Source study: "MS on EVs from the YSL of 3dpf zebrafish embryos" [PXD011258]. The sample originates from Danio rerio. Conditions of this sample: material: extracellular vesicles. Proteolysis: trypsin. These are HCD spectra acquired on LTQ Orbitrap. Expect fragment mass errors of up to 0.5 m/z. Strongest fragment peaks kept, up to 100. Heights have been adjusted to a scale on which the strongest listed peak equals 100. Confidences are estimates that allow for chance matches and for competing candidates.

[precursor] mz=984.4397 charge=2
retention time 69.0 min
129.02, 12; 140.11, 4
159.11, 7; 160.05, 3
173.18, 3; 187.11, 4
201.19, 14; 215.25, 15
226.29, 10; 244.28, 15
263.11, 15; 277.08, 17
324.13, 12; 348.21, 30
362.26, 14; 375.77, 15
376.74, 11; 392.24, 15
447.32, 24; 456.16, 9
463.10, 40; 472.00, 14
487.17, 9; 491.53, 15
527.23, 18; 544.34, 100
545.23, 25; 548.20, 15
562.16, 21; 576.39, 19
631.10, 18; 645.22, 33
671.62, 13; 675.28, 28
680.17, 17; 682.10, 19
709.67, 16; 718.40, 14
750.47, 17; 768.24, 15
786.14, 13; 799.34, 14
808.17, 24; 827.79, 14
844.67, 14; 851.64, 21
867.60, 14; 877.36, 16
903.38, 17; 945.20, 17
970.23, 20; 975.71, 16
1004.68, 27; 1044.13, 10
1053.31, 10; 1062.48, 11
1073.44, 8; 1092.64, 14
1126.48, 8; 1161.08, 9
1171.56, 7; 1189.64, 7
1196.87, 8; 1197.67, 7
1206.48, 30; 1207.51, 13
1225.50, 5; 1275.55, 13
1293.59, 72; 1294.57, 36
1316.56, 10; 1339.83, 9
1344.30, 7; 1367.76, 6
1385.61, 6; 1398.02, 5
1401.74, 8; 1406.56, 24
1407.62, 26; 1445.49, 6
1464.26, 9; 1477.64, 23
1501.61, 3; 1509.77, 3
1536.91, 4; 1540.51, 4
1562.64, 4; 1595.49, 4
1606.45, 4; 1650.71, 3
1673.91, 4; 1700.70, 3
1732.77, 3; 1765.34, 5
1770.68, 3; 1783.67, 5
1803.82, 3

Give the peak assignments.
447.32 is y4 | 544.34 is y5 | 645.22 is y6 | 903.38 is y8 | 1206.48 is y11 | 1293.59 is y12 | 1406.56 is y13 | 1477.64 is y14 | 215.25 is b2 | 362.26 is b3 | 562.16 is b5 | 675.28 is b6 | 877.36 is b8 | 129.02 is y1-H2O | 527.23 is y5-NH3 | 1073.44 is y10-H2O | 1189.64 is y11-NH3 | 1275.55 is y12-H2O | 1803.82 is b17-H2O | 187.11 is a2 | 463.10 is a4 | 975.71 is p-H2O 2+ | 545.23 is y5 M+1 | 1207.51 is y11 M+1 | 1294.57 is y12 M+1

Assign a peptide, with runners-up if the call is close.
VDFEALSDSTEETPADNK (near certain, 99%)